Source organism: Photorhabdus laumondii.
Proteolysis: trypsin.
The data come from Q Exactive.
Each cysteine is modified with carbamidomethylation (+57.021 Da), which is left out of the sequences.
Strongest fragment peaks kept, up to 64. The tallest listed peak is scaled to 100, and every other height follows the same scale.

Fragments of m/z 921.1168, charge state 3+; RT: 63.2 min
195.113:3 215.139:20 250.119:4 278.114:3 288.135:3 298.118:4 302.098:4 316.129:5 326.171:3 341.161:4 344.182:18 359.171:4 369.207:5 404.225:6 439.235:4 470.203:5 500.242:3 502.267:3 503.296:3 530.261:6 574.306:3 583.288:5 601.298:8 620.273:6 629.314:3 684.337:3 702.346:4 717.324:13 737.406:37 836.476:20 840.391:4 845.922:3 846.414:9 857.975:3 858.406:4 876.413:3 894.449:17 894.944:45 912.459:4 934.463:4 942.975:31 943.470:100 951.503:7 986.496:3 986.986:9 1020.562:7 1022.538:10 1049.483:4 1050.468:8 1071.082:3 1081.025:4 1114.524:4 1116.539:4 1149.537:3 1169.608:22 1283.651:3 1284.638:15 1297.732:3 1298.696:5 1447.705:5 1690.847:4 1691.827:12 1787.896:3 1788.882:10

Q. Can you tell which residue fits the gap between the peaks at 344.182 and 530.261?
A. It works out to 186.079, which fits tryptophan (W) (residue mass 186.079).

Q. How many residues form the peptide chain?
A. Number of residues: 24.

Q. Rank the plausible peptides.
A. TLEWATSSPPPFYN[+0.9840]FADVPHVQTR, probability 98%

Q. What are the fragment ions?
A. 195.113: int(PP) | 215.139: b2 | 288.135: int(EW-28) | 298.118: int(EW-18) | 316.129: int(EW) | 326.171: b3-18 | 341.161: int(WAT-18) | 344.182: b3 | 359.171: int(WAT) | 369.207: y6^2 | 404.225: y3 | 439.235: int(PPPF) | 502.267: a4 | 503.296: y4 | 530.261: b4 | 583.288: b5-18 | 601.298: b5 | 620.273: int(PPFYN[+0.9840]) | 684.337: b6-18 | 702.346: b6 | 717.324: int(PPPFYN[+0.9840]) | 737.406: y6 | 836.476: y7 | 846.414: y14^2 | 858.406: b8-18 | 876.413: b8 | 894.944: y15^2 | 943.470: y16^2 | 951.503: y8 | 986.986: y17^2 | 1022.538: y9 | 1081.025: y19^2 | 1116.539: y20^2 | 1169.608: y10 | 1284.638: y11 | 1447.705: y12 | 1691.827: y14 | 1788.882: y15

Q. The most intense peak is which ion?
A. The ion y16^2 gives the peak at m/z 943.470; it corresponds to the last 16 residues (PPPFYNFADVPHVQTR), charge 2+.

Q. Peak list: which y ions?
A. y3, y4, y6, y7, y8, y9, y10, y11, y12, y14, y15, y16, y17, y19 and y20.

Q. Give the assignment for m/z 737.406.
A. That's y6 at m/z 737.406, in other words the last 6 residues (PHVQTR), charge 1+.

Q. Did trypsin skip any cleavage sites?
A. Zero.